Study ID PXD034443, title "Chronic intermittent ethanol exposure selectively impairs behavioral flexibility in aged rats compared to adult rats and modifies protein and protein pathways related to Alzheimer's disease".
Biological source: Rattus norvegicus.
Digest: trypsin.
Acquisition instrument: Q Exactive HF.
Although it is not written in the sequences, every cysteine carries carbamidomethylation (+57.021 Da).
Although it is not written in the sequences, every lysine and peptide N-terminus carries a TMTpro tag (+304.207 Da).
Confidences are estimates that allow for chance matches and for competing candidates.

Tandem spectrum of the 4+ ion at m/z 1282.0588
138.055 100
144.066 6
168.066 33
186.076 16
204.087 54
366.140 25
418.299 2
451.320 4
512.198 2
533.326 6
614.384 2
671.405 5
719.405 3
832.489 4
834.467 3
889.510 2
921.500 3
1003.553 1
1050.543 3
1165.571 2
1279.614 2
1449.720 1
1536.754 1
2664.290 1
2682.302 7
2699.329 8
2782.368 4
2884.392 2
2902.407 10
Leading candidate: LDWLGNCSGLNDESYGYK plus an N-glycan near 2426 Da; its composition is open
Assignment confidence: strong
Observed mass: 5124.206 Da
Identified fragments: 138.055 [HexNAc fragment oxonium]; 144.066 [HexNAc fragment oxonium]; 168.066 [HexNAc-2H2O oxonium]; 186.076 [HexNAc-H2O oxonium]; 204.087 [HexNAc oxonium]; 366.140 [HexHexNAc oxonium]; 418.299 [b1]; 451.320 [y1]; 512.198 [HexHexNAcFuc oxonium]; 533.326 [b2]; 614.384 [y2]; 671.405 [y3]; 719.405 [b3]; 832.489 [b4]; 834.467 [y4]; 889.510 [b5]; 921.500 [y5]; 1003.553 [b6]; 1050.543 [y6]; 1165.571 [y7]; 1279.614 [y8]; 1449.720 [y10]; 1536.754 [y11]; 2699.329 [Y0]; 2902.407 [Y1]